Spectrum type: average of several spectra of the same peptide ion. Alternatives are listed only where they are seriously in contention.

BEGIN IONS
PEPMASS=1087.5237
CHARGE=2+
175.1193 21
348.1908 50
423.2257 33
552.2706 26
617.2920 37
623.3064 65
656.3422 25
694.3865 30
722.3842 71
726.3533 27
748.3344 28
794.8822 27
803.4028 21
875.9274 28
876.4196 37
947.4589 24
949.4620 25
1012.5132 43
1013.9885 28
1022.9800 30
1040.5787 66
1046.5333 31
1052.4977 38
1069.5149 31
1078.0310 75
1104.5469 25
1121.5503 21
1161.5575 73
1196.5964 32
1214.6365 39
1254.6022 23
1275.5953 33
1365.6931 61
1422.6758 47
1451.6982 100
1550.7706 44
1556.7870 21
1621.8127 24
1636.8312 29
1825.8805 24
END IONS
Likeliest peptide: AAIERDFGSVDN[Deamidated]FKAEFEK
Probability: 0.90
PTMs: deamidation on N12
Monoisotopic mass: 2173.0328 Da
Bonds covered: 8 of 18
Protein: Superoxide dismutase [Mn] (sodA, P00448)
Protein positions: 101-119
Ions assigned: y3 423.2257 | y4 552.2706 | y5 623.3064 | b6 656.3422 | b7 803.4028 | b16++ 876.4196 | b9 947.4589 | b10 1046.5333 | b11 1161.5575

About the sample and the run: Taxonomy: Escherichia coli. Peptides were fragmented with HCD.